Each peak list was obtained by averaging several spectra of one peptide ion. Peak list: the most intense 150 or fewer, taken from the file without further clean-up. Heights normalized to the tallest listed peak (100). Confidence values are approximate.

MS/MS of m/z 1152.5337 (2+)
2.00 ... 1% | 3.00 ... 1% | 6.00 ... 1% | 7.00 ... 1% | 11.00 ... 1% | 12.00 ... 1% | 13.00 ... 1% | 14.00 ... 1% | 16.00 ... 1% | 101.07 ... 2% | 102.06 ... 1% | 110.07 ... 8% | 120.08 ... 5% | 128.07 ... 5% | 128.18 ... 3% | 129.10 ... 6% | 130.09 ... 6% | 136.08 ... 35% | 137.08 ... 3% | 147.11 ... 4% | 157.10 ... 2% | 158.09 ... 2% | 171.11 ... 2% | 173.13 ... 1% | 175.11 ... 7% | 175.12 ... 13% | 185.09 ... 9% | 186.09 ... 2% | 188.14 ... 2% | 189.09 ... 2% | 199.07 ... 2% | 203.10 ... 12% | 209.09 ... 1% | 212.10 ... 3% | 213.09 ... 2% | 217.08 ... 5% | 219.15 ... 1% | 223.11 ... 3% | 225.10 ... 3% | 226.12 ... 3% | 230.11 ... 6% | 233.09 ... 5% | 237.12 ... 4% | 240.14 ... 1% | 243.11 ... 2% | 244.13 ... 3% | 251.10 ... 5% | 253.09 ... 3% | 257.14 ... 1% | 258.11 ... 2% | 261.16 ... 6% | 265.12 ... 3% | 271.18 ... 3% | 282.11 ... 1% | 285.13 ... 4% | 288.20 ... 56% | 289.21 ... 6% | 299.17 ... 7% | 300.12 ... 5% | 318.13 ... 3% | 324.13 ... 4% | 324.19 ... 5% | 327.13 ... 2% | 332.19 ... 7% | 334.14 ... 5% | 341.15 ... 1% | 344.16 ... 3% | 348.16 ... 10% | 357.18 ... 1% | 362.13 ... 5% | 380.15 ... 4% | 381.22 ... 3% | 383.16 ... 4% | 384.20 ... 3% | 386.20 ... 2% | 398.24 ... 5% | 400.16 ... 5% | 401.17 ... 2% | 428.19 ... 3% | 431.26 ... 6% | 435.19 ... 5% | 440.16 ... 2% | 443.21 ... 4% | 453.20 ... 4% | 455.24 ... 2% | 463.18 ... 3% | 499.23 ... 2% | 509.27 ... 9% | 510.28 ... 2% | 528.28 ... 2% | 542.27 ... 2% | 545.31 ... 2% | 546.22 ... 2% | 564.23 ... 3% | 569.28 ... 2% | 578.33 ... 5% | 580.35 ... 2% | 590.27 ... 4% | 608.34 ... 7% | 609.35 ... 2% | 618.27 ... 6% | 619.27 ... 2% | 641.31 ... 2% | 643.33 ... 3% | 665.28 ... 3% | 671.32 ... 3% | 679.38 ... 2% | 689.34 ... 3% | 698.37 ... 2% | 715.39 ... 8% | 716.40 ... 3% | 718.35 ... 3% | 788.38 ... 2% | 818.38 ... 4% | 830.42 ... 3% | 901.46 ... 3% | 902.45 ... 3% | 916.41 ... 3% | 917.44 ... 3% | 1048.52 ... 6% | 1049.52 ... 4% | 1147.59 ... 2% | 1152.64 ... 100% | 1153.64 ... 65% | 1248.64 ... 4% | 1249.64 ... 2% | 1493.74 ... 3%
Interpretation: TTYSETQNMTVFADHFVANK (99%)
Mods: none
Calculated mass: 2303.0528 Da
From protein: Putative outer membrane porin protein NmpC (nmpC, P21420)
Position in protein: 256-275
Protein's organism: Escherichia coli
Order taken from the database: Y3-S4, E5-Q7, N8-M9
Peaks accounted for: 101.07 = immonium Q | 102.06 = immonium E | 110.07 = immonium H | 120.08 = immonium F | 129.10 = y1-H2O | 130.09 = y1-NH3 | 136.08 = immonium Y | 137.08 = immonium Y+i | 147.11 = y1 | 175.11 = a2 | 185.09 = b2-H2O | 203.10 = b2 | 244.13 = y2-NH3 | 261.16 = y2 | 300.12 = int(SET-H2O) | 318.13 = int(SET) | 324.13 = int(ADH) | 332.19 = y3 | 334.14 = int(FAD) | 344.16 = int(TQN) | 348.16 = b3-H2O | 362.13 = int(YSE-H2O) | 380.15 = int(YSE) | 384.20 = int(HFV) | 400.16 = int(DHF) | 401.17 = int(DHF)+i | 431.26 = y4 | 435.19 = b4-H2O | 453.20 = b4 | 455.24 = int(HFVA) | 499.23 = int(DHFV) | 564.23 = b5-H2O | 578.33 = y5 | 665.28 = b6-H2O | 698.37 = y6-NH3 | 715.39 = y6 | 716.40 = y6+i | 830.42 = y7 | 901.46 = y8 | 902.45 = y8+i | 917.44 = y16-H2O(2+) | 1048.52 = y9 | 1049.52 = y9+i | 1147.59 = y10 | 1248.64 = y11 | 1249.64 = y11+i | 1493.74 = y13

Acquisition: This sample is of Escherichia coli origin. Fragmentation method: HCD.